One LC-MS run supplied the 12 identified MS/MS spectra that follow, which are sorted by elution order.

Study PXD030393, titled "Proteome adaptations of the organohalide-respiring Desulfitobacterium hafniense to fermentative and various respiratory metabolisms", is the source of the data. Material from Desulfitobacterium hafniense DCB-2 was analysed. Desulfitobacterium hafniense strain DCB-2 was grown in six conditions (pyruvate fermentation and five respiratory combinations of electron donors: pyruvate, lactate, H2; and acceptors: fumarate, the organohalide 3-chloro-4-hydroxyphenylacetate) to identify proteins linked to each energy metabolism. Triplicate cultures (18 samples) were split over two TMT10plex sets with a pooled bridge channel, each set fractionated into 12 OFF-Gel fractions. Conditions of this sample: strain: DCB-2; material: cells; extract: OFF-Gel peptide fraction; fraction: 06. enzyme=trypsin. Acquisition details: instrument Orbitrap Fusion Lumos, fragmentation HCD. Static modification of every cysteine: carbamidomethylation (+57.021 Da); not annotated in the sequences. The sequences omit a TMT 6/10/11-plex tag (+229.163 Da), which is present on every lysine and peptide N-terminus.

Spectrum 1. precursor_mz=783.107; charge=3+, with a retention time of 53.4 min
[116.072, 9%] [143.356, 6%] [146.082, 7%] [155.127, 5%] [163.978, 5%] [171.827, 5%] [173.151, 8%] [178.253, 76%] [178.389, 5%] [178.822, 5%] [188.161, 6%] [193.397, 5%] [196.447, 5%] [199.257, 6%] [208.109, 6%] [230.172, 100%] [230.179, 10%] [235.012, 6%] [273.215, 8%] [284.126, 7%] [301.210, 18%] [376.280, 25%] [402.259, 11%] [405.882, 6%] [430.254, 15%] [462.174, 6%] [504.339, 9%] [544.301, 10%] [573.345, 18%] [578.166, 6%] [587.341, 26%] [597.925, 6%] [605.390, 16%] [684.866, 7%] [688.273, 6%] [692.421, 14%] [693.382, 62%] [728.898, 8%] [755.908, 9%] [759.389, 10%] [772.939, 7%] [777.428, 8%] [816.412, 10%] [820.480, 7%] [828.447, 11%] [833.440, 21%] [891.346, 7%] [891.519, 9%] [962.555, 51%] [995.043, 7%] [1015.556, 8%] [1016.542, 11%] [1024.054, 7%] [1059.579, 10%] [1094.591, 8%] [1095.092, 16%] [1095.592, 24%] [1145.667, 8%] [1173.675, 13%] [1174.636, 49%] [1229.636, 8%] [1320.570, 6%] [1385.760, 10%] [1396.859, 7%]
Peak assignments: 376.280 y1 +K, 504.339 y2 +Q, 605.390 y3 +T, 692.421 y4 +S, 820.480 y5 +Q, 891.519 y6 +A, 962.555 y7 +A, 1174.636 y9 +PD, 1024.054 y15++, 301.210 b1 +A, 430.254 b2 +Q(+0.98), 544.301 b3 +N, 759.389 b5 +NT, 816.412 b6 +G, 1173.675 b7 +K, 587.341 b7++, 1385.760 b9 +PD, 693.382 b9++, 728.898 b10++ +A, 828.447 b12++ +AQ, 1059.579 y8-H2O, 684.866 b9-NH3++, 755.908 b11-NH3++, 273.215 a1, 402.259 a2, 777.428 p-NH3+++, 284.126 int. PDA, 230.172 whole tag
Best hit: AQ(+0.98)NNTGKPDAAQSTQK, probability 98%
Formula: C90[13C]12H170N25[15N]3O34

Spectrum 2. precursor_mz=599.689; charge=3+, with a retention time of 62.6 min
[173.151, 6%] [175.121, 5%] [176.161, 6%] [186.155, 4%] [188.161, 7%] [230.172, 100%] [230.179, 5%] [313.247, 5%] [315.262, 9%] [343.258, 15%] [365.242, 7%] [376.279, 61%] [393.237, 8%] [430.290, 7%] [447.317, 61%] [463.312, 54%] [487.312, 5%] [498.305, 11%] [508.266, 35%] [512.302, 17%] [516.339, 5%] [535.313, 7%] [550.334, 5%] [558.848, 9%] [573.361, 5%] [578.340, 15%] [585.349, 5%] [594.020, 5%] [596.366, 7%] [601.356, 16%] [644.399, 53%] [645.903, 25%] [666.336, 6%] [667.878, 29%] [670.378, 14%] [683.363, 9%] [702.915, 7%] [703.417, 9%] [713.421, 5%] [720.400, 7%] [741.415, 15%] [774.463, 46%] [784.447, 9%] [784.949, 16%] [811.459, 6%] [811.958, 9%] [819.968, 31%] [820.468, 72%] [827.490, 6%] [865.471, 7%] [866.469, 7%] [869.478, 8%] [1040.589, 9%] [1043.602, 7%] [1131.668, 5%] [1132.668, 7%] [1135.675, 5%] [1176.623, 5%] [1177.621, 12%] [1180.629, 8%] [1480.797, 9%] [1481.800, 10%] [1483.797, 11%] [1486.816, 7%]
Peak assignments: 376.279 y1 +K, 463.312 y2 +S, 578.340 y3 +D, 774.463 y5 +PV, 702.915 y9++, 393.237 b1 +Y, 508.266 b2 +D, 666.336 b4 +GT, 512.302 b5++ +K, 667.878 b8++ +PVD, 601.356 b7-H2O++, 365.242 a1, 516.339 int. GTK, 230.172 whole tag, 703.417 y9++ isotope
Best hit: YDGTKPVDSK, probability 99%
Formula: C72[13C]12H136N15[15N]3O24 | Specificity: one end was not made by the enzyme

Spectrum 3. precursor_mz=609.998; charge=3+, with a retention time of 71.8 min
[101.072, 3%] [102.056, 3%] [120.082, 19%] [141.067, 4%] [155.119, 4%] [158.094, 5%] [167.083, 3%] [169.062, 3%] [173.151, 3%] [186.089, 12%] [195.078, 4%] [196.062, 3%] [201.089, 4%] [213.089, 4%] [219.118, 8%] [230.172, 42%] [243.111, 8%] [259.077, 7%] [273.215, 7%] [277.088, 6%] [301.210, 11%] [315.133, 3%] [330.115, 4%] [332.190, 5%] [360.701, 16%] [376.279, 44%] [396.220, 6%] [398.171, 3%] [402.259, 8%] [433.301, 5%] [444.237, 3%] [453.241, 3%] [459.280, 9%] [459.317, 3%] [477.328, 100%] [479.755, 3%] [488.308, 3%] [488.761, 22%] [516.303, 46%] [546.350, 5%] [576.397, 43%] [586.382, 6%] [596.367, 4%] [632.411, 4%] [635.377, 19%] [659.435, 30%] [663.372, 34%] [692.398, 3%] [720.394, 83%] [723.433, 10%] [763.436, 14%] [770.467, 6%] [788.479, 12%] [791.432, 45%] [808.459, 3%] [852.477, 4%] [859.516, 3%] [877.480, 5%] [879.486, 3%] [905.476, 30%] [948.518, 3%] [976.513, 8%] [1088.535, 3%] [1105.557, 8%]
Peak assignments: 376.279 y1 +K, 477.328 y2 +T, 576.397 y3 +V, 723.433 y4 +M(+15.99), 852.477 y5 +E, 301.210 b1 +A, 402.259 b2 +T, 459.280 b3 +G, 516.303 b4 +G, 663.372 b5 +F, 720.394 b6 +G, 791.432 b7 +A, 905.476 b8 +N, 976.513 b9 +A, 1105.557 b10 +E, 459.317 y2-H2O, 659.435 y4-CH4SO, 788.479 y5-CH4SO, 859.516 y6-CH4SO, 1088.535 b10-NH3, 273.215 a1, 488.308 a4, 635.377 a5, 692.398 a6, 763.436 a7, 877.480 a8, 948.518 a9, 158.094 int. AN-CO, 186.089 int. AN, 201.089 int. AE, 243.111 int. GAN, 259.077 int. EM(+15.99)-H2O, 277.088 int. EM(+15.99), 315.133 int. NAE, 102.056 immonium E, 120.082 immonium F, 230.172 whole tag
Best hit: ATGGFGANAEM(+15.99)VTK, probability 99%
Formula: C73[13C]8H132N18[15N]2O25S | Specificity: one end was not made by the enzyme

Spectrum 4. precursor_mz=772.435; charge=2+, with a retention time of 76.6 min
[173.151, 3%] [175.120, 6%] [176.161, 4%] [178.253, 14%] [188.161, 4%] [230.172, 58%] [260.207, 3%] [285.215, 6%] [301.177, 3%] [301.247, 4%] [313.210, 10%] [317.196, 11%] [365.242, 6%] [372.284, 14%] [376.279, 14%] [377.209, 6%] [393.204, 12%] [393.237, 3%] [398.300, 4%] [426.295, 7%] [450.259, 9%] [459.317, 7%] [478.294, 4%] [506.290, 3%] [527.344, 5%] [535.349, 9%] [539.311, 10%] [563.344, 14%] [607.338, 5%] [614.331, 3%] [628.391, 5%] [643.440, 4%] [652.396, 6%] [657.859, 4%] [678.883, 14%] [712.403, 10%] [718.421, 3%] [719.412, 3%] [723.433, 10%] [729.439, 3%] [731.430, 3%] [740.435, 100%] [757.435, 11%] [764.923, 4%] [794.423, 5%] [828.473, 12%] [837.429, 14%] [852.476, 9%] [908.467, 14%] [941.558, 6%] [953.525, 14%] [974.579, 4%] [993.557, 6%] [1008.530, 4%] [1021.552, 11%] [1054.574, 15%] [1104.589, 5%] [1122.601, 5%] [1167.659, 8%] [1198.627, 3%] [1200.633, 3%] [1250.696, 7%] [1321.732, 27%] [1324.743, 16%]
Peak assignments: 376.279 y1 +K, 539.311 y2 +M(+31.99), 652.396 y3 +I, 723.433 y4 +A, 852.476 y5 +E, 953.525 y6 +T, 1054.574 y7 +T, 1167.659 y8 +I, 377.209 b1 +M(+15.99), 426.295 b2-CH4SO, 527.344 b3-CH4SO, 628.391 b4-CH4SO, 757.435 b5-CH4SO, 828.473 b6-CH4SO, 941.558 b7-CH4SO, 1104.589 b8-CH4SO, 563.344 a3, 740.435 p-CH4SO++, 230.172 whole tag
Best hit: M(+15.99)ITTEAIM(+31.99)K, probability 90%
Formula: C60[13C]8H120N12[15N]2O21S2

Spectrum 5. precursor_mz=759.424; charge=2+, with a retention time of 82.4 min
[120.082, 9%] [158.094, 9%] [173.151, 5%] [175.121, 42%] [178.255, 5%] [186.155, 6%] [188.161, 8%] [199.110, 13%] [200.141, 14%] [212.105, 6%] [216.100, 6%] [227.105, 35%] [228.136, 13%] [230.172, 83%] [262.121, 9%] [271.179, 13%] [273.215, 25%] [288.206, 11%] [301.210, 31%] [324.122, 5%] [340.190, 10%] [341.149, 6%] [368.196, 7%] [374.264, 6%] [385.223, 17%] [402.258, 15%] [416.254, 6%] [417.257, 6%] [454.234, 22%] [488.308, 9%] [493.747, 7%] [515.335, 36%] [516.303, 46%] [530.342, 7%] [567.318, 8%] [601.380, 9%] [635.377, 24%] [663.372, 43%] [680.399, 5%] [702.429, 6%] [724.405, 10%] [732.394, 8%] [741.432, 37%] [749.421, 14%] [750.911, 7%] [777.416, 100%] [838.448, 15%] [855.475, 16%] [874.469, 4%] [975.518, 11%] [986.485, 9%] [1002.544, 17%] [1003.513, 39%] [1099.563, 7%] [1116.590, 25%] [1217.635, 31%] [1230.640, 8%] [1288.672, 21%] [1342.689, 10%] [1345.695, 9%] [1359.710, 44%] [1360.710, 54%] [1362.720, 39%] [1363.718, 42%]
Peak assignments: 175.121 y1 +R, 288.206 y2 +I, 515.335 y4 +IN, 741.432 y6 +PE, 855.475 y7 +N, 1002.544 y8 +F, 1217.635 y10 +TN, 301.210 b1 +A, 402.258 b2 +T, 516.303 b3 +N, 663.372 b4 +F, 777.416 b5 +N, 874.469 b6 +P, 1003.513 b7 +E, 1116.590 b8 +I, 1230.640 b9 +N, 158.094 y1-NH3, 271.179 y2-NH3, 385.223 y3-NH3, 724.405 y6-NH3, 838.448 y7-NH3, 986.485 b7-NH3, 1099.563 b8-NH3, 273.215 a1, 374.264 a2, 488.308 a3, 635.377 a4, 749.421 a5, 975.518 a7, 750.911 p-NH3++, 199.110 int. PE-CO, 200.141 int. IN-CO, 212.105 int. NP, 216.100 int. TN, 227.105 int. PE, 228.136 int. IN, 262.121 int. NF, 340.190 int. PEI, 341.149 int. NPE, 454.234 int. NPEI, 567.318 int. PEINI, 120.082 immonium F, 230.172 whole tag
Best hit: ATNFNPEINIR, probability 99%
Formula: C64[13C]4H109N18[15N]O20 | Specificity: one end was not made by the enzyme

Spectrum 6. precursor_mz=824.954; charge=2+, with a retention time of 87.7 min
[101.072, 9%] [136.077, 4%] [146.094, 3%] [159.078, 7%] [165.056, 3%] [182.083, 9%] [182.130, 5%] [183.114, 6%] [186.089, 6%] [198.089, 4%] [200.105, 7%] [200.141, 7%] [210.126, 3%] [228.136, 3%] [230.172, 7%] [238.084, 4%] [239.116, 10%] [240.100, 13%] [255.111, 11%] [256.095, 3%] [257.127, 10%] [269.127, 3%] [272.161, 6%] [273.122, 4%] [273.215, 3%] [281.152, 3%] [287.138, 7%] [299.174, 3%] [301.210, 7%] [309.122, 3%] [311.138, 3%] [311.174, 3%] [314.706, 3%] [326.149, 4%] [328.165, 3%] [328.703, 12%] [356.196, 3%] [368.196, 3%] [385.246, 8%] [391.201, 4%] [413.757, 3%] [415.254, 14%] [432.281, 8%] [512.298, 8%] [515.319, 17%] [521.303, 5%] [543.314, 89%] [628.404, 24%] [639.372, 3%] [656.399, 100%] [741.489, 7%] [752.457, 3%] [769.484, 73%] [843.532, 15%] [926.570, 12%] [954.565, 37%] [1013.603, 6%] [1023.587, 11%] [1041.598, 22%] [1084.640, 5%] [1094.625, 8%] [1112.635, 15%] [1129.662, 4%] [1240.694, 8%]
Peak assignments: 182.083 y1 +Y, 281.152 y2 +V, 301.210 b1 +A, 415.254 b2 +N, 543.314 b3 +Q, 656.399 b4 +I, 769.484 b5 +L, 954.565 b7 +GQ, 1041.598 b8 +S, 1112.635 b9 +A, 1240.694 b10 +Q, 391.201 y3-H2O, 639.372 b4-NH3, 752.457 b5-NH3, 1023.587 b8-H2O, 1094.625 b9-H2O, 273.215 a1, 515.319 a3, 628.404 a4, 741.489 a5, 926.570 a7, 1013.603 a8, 1084.640 a9, 159.078 int. SA, 186.089 int. GQ, 200.105 int. AQ, 200.141 int. QV-CO, 228.136 int. QV, 255.111 int. GQS-H2O, 257.127 int. QQ, 269.127 int. QSA-H2O, 273.122 int. GQS, 287.138 int. QSA, 299.174 int. LGQ, 328.165 int. AQQ, 356.196 int. NQI, 101.072 immonium Q, 136.077 immonium Y, 230.172 whole tag
Best hit: ANQILGQSAQQVY, probability 99%
Formula: C69[13C]4H118N19[15N]O23 | Specificity: one end was not made by the enzyme

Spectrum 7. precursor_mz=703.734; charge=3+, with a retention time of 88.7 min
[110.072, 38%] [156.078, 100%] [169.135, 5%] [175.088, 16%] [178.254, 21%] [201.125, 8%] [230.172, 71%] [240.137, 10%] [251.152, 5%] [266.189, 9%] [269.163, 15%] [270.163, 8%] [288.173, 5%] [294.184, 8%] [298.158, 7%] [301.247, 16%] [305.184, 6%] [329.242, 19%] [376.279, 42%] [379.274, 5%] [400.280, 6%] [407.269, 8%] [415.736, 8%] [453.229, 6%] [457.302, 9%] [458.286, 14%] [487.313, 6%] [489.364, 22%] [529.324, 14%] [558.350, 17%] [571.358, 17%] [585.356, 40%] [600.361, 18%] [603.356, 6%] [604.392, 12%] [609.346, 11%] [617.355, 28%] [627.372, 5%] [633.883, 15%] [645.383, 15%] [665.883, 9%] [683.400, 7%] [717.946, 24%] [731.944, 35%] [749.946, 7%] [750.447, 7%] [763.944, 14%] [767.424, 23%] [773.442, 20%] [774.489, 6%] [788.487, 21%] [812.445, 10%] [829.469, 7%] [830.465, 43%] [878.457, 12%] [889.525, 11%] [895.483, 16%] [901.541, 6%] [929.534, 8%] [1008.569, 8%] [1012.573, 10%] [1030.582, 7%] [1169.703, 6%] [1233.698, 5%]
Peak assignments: 376.279 y1 +K, 489.364 y2 +I, 604.392 y3 +D, 767.424 y4 +M(+31.99), 895.483 y5 +Q, 1008.569 y6 +L, 329.242 b1 +V, 400.280 b2 +A, 457.302 b3 +G, 558.350 b4 +T, 645.383 b5 +S, 773.442 b6 +Q, 830.465 b7 +G, 929.534 b8 +V, 1030.582 b9 +T, 294.184 y3-NH3++, 878.457 y5-NH3, 627.372 b5-H2O, 1012.573 b9-H2O, 301.247 a1, 901.541 a8, 230.172 whole tag
Best hit: VAGTSQGVTALQM(+31.99)DIK, probability 90%
Formula: C84[13C]8H159N21[15N]2O30S

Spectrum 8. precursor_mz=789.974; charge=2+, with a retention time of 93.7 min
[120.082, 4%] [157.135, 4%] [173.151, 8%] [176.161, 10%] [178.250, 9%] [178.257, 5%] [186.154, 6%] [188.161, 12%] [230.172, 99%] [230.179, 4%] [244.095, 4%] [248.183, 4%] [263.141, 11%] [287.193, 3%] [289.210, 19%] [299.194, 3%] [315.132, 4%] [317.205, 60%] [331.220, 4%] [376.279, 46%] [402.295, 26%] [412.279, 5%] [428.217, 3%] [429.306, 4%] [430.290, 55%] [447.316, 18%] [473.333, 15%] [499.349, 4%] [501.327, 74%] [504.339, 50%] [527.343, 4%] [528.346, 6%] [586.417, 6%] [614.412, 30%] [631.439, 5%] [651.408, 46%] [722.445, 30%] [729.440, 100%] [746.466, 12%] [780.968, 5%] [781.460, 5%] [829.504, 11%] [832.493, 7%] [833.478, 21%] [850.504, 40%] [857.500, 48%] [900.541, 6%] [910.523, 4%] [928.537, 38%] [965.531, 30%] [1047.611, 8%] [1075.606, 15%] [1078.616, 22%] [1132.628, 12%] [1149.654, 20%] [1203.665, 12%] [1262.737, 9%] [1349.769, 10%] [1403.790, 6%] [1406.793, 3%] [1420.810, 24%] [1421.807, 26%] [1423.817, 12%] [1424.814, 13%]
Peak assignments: 376.279 y1 +K, 447.316 y2 +A, 504.339 y3 +G, 651.408 y4 +F, 722.445 y5 +A, 850.504 y6 +Q, 965.531 y7 +D, 1078.616 y8 +L, 1149.654 y9 +A, 1262.737 y10 +L, 317.205 b1 +S, 430.290 b2 +L, 501.327 b3 +A, 614.412 b4 +L, 729.440 b5 +D, 857.500 b6 +Q, 928.537 b7 +A, 1075.606 b8 +F, 1132.628 b9 +G, 1203.665 b10 +A, 429.306 y2-H2O, 833.478 y6-NH3, 412.279 b2-H2O, 910.523 b7-H2O, 289.210 a1, 402.295 a2, 473.333 a3, 586.417 a4, 829.504 a6, 900.541 a7, 1047.611 a8, 780.968 p-H2O++, 781.460 p-NH3++, 244.095 int. DQ, 315.132 int. DQA, 428.217 int. ALDQ, 120.082 immonium F, 230.172 whole tag
Best hit: SLALDQAFGAK, probability 99%
Formula: C66[13C]8H121N15[15N]2O20 | Specificity: one end was not made by the enzyme

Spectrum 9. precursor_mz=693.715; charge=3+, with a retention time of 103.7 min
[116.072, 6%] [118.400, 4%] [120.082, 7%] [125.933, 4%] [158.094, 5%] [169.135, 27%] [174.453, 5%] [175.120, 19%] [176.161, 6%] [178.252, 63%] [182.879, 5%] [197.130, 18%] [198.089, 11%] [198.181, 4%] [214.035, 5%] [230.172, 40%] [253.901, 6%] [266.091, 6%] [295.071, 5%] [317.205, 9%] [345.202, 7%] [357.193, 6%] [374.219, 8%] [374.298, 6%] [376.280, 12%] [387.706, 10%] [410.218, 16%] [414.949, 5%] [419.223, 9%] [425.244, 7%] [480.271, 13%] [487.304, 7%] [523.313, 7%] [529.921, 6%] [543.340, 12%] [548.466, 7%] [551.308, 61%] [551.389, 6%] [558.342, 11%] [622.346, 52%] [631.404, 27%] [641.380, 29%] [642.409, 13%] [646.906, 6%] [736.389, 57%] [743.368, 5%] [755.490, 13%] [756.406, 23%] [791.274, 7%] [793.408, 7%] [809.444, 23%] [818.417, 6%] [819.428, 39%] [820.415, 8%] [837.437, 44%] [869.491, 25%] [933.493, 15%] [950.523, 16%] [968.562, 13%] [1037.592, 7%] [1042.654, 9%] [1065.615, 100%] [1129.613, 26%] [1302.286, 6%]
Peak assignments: 175.120 y1 +R, 374.219 y3 +AQ, 487.304 y4 +L, 558.342 y5 +A, 933.493 y8 +LDM(+15.99), 1129.613 y10 +PV, 317.205 b1 +S, 480.271 b2 +Y, 551.308 b3 +A, 622.346 b4 +A, 736.389 b5 +N, 837.437 b6 +T, 950.523 b7 +L, 158.094 y1-NH3, 357.193 y3-NH3, 641.380 y6-CH4SO, 869.491 y8-CH4SO, 968.562 y9-CH4SO, 1065.615 y10-CH4SO, 756.406 y14-NH3++, 819.428 b6-H2O, 820.415 b6-NH3, 523.313 a3, 809.444 a6, 169.135 int. PV-CO, 197.130 int. PV, 425.244 int. PVLD, 230.172 whole tag
Best hit: SYAANTLPVLDM(+15.99)ALAQR, probability 99%
Formula: C88[13C]4H152N23[15N]O28S | Specificity: one end was not made by the enzyme

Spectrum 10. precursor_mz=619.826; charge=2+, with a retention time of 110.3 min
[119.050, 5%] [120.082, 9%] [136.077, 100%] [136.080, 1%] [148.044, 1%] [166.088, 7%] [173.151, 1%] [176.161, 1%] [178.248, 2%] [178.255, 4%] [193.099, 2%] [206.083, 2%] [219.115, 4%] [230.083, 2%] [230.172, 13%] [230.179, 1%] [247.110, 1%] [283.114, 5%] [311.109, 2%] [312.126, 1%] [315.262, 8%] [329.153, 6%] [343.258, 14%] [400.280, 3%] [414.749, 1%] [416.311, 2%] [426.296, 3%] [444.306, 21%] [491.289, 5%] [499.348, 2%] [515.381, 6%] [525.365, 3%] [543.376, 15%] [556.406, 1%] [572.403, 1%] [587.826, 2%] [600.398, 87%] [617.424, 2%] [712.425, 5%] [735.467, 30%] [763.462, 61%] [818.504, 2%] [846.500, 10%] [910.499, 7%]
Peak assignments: 166.088 y1 +F, 329.153 y2 +Y, 343.258 b1 +I, 444.306 b2 +T, 543.376 b3 +V, 600.398 b4 +G, 763.462 b5 +Y, 910.499 b6 +M(+15.99), 426.296 b2-H2O, 525.365 b3-H2O, 846.500 b6-CH4SO, 315.262 a1, 416.311 a2, 515.381 a3, 572.403 a4, 735.467 a5, 587.826 p-CH4SO++, 283.114 int. YM(+15.99)-CO, 311.109 int. YM(+15.99), 120.082 immonium F, 136.077 immonium Y, 230.172 whole tag
Best hit: ITVGYM(+15.99)YF, probability 99%
Formula: C57[13C]4H88N9[15N]O15S | Specificity: one end was not made by the enzyme

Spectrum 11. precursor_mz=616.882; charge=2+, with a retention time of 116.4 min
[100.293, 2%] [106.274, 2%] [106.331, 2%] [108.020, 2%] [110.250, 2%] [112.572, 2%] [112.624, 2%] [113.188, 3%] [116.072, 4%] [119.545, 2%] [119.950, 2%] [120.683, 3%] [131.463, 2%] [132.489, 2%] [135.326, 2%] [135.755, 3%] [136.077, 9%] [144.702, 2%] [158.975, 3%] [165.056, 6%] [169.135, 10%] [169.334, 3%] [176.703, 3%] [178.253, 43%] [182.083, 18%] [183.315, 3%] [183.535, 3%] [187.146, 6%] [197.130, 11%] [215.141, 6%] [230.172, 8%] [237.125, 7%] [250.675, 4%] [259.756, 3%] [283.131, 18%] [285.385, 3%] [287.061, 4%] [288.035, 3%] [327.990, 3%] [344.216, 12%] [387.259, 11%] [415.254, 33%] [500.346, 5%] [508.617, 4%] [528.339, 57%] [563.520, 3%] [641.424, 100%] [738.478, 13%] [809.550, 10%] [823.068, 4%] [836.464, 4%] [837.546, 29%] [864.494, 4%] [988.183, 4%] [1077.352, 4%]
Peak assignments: 182.083 y1 +Y, 283.131 y2 +T, 344.216 b1 +N, 415.254 b2 +A, 528.339 b3 +I, 641.424 b4 +L, 738.478 b5 +P, 837.546 b6 +V, 387.259 a2, 500.346 a3, 809.550 a6, 169.135 int. PV-CO, 187.146 int. IT-CO, 197.130 int. PV, 215.141 int. IT, 136.077 immonium Y, 230.172 whole tag
Best hit: NAILPVITY, probability 99%
Formula: C56[13C]4H98N11[15N]O15 | Specificity: one end was not made by the enzyme

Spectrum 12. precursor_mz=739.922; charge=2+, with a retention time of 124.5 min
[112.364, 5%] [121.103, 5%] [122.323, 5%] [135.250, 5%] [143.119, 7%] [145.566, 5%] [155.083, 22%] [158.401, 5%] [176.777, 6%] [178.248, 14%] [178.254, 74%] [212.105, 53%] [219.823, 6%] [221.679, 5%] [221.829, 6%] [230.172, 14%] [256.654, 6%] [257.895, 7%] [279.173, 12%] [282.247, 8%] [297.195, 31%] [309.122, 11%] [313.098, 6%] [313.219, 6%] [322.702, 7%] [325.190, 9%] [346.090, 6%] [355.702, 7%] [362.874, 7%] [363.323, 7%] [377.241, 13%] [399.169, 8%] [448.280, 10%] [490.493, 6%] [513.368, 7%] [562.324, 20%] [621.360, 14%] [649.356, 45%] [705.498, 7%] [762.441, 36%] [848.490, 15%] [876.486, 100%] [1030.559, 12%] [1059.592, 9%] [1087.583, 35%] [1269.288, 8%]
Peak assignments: 279.173 y2 +LF, 377.241 b1 +F, 448.280 b2 +A, 562.324 b3 +N, 649.356 b4 +S, 762.441 b5 +L, 876.486 b6 +N, 1030.559 b8 +PG, 1087.583 b9 +G, 621.360 a4, 848.490 a6, 1059.592 a9, 212.105 int. PGG, 325.190 int. LNP, 230.172 whole tag
Best hit: FANSLNPGGILF, probability 99%
Formula: C67[13C]4H108N15[15N]O18 | Specificity: one end was not made by the enzyme